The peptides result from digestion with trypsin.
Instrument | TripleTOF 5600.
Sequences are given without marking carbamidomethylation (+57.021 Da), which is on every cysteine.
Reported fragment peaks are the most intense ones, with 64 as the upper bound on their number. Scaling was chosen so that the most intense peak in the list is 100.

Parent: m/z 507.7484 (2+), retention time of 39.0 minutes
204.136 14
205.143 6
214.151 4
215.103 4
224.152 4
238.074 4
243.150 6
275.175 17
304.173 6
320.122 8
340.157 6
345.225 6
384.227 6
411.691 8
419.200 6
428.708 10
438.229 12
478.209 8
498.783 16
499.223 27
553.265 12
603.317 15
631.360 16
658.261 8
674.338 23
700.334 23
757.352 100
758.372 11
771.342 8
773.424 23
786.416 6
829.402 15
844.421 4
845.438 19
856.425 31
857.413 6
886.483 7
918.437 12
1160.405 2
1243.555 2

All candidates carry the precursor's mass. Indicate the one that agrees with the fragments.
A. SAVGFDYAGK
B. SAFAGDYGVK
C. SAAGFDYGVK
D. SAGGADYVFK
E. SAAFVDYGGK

The answer is A. Totals of matched b and y ions: 8 for A, 2 for B, 2 for C, 2 for D and 3 for E.

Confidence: 0.99
Ion assignments:
- y2, 204.136
- y3, 275.175
- y8(2+), 428.708
- y4, 438.229
- y5, 553.265
- y6, 700.334
- y7, 757.352
- y8, 856.425